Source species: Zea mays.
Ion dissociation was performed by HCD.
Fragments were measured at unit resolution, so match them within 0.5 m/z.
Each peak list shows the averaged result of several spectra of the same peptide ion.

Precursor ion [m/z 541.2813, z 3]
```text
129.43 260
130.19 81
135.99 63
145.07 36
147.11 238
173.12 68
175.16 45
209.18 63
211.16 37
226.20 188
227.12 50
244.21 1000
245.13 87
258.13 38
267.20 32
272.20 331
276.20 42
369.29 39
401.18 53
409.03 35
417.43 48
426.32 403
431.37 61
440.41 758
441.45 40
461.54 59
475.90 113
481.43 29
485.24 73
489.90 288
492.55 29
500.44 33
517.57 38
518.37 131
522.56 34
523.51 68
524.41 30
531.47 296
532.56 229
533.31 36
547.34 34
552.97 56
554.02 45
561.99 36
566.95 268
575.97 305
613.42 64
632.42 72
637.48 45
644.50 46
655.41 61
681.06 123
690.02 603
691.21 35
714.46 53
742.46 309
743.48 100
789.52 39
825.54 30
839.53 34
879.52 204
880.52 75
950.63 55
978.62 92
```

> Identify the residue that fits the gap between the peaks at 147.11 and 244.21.
They sit 97.10 apart, and that matches proline (P) (residue mass 97.05).

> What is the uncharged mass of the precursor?
Using (m/z − 1.00728) × 3, the mass is 1620.822 Da.

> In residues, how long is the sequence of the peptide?
The peptide is 14 residues long.

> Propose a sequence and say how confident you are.
ARQEQEHVTALDPK, 99%

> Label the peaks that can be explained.
244.21 y2 | 440.41 b7²⁺ | 690.02 b12²⁺ | 272.20 y5²⁺ | 742.46 b6 | 575.97 b10²⁺ | 531.47 b9-H2O²⁺ | 489.90 b8²⁺ | 566.95 b10-H2O²⁺ | 147.11 y1 | 879.52 b7 | 226.20 y2-H2O | 681.06 b12-H2O²⁺ | 978.62 b8 | 485.24 b4 | 632.42 b11²⁺ | 613.42 b5 | 644.50 y6 | 211.16 b2-NH3

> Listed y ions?
y1, y2, y5 and y6.

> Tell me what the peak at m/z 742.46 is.
For m/z 742.46, the assignment is b6: the first 6 residues (ARQEQE), charge 1+.